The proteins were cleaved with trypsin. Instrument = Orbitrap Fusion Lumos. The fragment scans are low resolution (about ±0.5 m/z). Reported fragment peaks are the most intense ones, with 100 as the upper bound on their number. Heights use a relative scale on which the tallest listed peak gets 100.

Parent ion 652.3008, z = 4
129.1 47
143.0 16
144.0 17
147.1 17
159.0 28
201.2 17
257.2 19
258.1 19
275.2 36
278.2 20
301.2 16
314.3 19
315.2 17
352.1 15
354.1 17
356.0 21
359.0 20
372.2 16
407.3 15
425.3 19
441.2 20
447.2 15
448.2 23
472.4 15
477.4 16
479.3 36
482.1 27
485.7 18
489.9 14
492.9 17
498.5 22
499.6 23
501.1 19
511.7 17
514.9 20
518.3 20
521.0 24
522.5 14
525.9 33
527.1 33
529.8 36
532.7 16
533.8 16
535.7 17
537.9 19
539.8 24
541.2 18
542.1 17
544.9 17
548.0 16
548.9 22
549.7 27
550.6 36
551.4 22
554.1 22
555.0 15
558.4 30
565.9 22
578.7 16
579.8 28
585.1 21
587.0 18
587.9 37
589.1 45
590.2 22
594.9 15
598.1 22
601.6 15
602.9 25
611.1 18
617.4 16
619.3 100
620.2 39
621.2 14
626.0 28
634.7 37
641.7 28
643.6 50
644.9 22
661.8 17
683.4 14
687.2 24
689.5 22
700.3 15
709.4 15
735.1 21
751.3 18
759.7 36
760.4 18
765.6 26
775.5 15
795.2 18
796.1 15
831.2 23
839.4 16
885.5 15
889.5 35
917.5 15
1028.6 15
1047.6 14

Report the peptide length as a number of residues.
Length: 28 residues.

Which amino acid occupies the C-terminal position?
Lysine [K].

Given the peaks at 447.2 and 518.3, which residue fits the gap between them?
A difference of 71.1 is observed; it matches alanine (A), residue mass 71.0.

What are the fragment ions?
147.1: y_1; 275.2: y_2; 447.2: y_4; 518.3: y_5; 589.1: y_6; 709.4: y_14++; 759.7: y_15++; 889.5: y_18++; 143.0: b_2; 687.2: b_8; 129.1: y_1-H2O; 372.2: y_3-H2O or a_5; 590.2: y_6 isotope

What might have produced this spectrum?
AAEAGETGAATSATEGDNNNNAAAGDKK
Est. probability: 99%
Other contenders: none close

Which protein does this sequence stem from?
ATP-dependent RNA helicase SUB2 (SUB2, A6ZXP4), residues 26 to 53.

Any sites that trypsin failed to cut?
missed=1; after K27.

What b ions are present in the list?
b2 and b8.